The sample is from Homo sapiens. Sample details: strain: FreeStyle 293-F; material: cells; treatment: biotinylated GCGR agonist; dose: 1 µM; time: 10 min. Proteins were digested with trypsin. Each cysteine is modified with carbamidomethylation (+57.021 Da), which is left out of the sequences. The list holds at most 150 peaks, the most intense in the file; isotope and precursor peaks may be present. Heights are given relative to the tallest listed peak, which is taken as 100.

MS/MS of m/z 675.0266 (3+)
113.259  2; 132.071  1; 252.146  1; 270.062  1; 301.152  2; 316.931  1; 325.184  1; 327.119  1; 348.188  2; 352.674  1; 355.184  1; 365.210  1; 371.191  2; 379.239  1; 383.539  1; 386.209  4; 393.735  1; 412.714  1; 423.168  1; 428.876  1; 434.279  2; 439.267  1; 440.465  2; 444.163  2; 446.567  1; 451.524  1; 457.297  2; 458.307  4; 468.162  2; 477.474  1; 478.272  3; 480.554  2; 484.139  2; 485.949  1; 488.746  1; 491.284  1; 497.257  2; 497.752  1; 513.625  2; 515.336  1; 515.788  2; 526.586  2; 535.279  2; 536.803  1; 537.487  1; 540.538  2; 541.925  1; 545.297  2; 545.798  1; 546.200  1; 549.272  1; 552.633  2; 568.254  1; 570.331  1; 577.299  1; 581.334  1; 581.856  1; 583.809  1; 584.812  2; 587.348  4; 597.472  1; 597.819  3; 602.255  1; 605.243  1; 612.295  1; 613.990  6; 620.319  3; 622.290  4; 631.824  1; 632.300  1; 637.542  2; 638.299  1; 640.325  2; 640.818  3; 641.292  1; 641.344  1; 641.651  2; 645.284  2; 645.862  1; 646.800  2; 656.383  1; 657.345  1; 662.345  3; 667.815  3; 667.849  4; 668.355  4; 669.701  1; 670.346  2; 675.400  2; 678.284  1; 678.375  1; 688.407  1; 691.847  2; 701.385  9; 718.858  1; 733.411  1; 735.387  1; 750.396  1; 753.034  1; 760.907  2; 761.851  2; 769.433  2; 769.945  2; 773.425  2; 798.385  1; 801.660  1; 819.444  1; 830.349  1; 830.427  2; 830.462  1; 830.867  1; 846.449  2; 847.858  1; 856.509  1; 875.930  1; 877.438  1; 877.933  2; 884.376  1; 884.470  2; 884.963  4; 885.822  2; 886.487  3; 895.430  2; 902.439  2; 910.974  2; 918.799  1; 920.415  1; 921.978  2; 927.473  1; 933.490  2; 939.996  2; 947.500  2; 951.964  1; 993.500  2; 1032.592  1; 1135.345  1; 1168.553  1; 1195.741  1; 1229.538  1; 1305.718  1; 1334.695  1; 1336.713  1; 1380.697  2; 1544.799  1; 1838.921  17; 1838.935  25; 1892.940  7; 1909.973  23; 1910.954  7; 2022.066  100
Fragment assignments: y4 at 458.307, y5 at 587.348, y6 at 701.385, y7 at 830.427, y8 at 993.500, y8^2 at 497.257, y12^2 at 769.433, y14^2 at 884.470, y15 at 1838.935, y16 at 1909.973, b4 at 371.191, b9^2 at 515.788, b12^2 at 718.858, y5-NH3 at 570.331, y8-NH3^2 at 488.746, y12-NH3^2 at 760.907, y14-NH3^2 at 875.930, y15-H2O^2 at 910.974, y16-NH3 at 1892.940
Candidates, best first:
  LAADDFRLKYENEVALR	0.99
Mods: none
Theoretical neutral mass: 2022.0534 Da
Precursor mass error: +2.2 ppm
Matched intensity: 22%
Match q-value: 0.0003
Protein match: Keratin, type I cytoskeletal 10 (KRT10, P13645)
Residues: 229-245
Species: Homo sapiens
Measured neutral mass: 2022.058 Da
Order not shown by the fragments: F6-K9, V14-R17